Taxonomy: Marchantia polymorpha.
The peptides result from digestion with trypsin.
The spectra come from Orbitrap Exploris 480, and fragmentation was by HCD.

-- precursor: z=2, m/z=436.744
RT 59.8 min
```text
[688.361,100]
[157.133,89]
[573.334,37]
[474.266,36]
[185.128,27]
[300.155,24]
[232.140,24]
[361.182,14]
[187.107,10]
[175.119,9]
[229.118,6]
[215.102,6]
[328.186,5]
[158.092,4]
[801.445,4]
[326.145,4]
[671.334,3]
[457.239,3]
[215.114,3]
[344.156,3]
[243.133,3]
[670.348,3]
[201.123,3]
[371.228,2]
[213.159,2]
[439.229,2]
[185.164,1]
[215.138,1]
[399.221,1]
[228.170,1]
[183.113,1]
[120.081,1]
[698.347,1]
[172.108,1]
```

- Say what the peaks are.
  175.119 y1, 232.140 y2, 361.182 y3, 474.266 y4, 573.334 y5, 688.361 y6, 801.445 y7, 185.128 b2, 300.155 b3, 399.221 b4, 158.092 y1-NH3, 215.114 y2-NH3, 344.156 y3-NH3, 457.239 y4-NH3, 670.348 y6-H2O, 671.334 y6-NH3, 157.133 a2, 371.228 a4, 185.164 internal VL-CO, 187.107 internal DV-CO, 201.123 internal LD-CO, 213.159 internal VL, 215.102 internal DV, 215.138 internal LE-CO, 229.118 internal LD, 243.133 internal LE, 328.186 internal LDV

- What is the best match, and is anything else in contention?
  ALDVLEGR (99%)

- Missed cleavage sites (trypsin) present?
  Count: 0.

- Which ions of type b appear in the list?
  b2, b3 and b4.